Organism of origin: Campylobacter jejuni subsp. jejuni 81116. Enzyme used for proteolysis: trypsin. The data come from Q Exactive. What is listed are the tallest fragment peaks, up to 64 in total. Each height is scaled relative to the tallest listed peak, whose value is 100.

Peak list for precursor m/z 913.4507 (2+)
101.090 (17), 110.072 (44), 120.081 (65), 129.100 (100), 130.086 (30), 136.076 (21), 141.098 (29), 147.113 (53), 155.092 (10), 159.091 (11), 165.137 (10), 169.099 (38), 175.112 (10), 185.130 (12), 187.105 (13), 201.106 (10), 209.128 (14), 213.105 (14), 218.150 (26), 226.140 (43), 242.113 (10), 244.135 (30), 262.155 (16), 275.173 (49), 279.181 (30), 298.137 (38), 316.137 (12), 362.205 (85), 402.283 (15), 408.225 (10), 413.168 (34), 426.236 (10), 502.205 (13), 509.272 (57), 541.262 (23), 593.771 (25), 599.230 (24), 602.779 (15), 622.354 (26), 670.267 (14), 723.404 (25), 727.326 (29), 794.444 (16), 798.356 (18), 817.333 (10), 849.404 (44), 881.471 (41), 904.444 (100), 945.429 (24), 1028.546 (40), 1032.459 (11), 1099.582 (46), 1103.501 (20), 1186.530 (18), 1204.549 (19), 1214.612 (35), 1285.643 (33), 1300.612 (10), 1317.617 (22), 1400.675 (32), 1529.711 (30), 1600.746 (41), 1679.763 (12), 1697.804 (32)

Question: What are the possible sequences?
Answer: KPAEDADAFSATLFSGAK
Reliability: 0.99

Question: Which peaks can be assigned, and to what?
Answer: 147.113 y1; 218.150 y2; 275.173 y3; 362.205 y4; 509.272 y5; 622.354 y6; 723.404 y7; 794.444 y8; 881.471 y9; 1028.546 y10; 1099.582 y11; 1214.612 y12; 1285.643 y13; 1400.675 y14; 1529.711 y15; 1600.746 y16; 1697.804 y17; 849.404 y17++; 426.236 b4; 541.262 b5; 727.326 b7; 798.356 b8; 945.429 b9; 1032.459 b10; 1103.501 b11; 1204.549 b12; 602.779 b12++; 1317.617 b13; 130.086 y1-NH3; 209.128 b2-NH3; 279.181 b3-H2O; 408.225 b4-H2O; 1186.530 b12-H2O; 593.771 b12-H2O++; 1300.612 b13-NH3; 904.444 precursor-H2O++; 413.168 int PAED; 599.230 int PAEDAD; 120.081 imm. F

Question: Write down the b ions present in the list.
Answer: b4, b5, b7, b8, b9, b10, b11, b12 and b13.

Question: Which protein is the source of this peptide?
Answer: Cj0069 family protein (FC308_05690, A0A5T0U8M1), residues 239 to 256 (not unique: other genes encoding it, 20).

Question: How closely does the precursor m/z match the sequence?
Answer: Theoretical m/z = 913.4520, thus error = -1.4 ppm.

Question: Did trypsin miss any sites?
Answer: Missed cleavages: none.